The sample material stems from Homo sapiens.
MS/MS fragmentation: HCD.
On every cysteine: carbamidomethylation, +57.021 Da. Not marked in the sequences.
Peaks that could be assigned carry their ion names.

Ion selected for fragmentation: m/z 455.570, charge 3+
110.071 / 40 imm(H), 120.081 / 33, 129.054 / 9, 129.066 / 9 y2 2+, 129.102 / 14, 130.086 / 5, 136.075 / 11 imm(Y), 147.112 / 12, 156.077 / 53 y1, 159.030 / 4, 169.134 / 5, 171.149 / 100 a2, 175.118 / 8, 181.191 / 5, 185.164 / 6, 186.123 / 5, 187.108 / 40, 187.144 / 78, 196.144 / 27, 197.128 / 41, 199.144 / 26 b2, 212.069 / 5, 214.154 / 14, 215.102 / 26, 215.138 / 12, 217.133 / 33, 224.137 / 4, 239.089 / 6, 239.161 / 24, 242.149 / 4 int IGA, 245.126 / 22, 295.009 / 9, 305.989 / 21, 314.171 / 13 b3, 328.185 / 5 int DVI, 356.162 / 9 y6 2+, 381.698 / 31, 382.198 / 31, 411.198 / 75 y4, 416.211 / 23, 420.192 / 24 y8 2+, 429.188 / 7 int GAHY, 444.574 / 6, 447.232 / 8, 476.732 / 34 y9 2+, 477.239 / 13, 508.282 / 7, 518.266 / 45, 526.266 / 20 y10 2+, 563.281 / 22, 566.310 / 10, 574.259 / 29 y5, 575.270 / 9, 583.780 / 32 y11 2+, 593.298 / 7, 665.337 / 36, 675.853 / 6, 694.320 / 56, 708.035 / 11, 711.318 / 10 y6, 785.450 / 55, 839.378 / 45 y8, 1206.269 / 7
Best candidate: VVDVIGAHYPGTH
Confidence: 99%
Formula: C62H93N17O18
Share of listed intensity explained: 39%
Order taken from the database: G6-A7, P10-G11